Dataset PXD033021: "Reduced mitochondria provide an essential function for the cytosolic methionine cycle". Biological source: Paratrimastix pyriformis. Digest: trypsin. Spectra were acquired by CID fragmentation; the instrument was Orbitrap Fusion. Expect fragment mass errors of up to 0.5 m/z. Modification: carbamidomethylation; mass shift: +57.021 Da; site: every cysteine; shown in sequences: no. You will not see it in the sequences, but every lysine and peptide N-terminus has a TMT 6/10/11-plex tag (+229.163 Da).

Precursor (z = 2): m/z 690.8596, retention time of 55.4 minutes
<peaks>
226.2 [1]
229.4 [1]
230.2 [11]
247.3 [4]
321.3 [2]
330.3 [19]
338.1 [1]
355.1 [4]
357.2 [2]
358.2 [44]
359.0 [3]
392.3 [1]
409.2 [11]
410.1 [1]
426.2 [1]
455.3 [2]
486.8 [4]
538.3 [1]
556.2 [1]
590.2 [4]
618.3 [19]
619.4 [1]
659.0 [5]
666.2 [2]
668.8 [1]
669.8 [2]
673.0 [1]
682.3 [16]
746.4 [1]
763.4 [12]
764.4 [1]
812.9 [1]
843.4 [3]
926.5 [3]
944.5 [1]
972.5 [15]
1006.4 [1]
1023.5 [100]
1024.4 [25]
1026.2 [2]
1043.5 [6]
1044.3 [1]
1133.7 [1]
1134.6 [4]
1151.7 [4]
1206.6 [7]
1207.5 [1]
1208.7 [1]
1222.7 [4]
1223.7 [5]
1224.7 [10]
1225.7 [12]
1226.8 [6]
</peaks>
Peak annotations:
mz,ion
338.1,y2
409.2,y3
763.4,y6
926.5,y7
1023.5,y8
358.2,b1
618.3,b3
843.4,b5
972.5,b6
1043.5,b7
1206.6,b8
321.3,y2-NH3
330.3,a1
590.2,a3
410.1,y3 iso1
619.4,b3 iso1
764.4,y6 iso1
1024.4,y8 iso1
1044.3,b7 iso1
1207.5,b8 iso1
Sequence: QPYPQEAYR
Certainty: firm
Lower-ranked matches: none found
PTMs: only the fixed ones
Error: +0.7 ppm
Explained intensity: 71%
Order not shown by the fragments: P4-Q5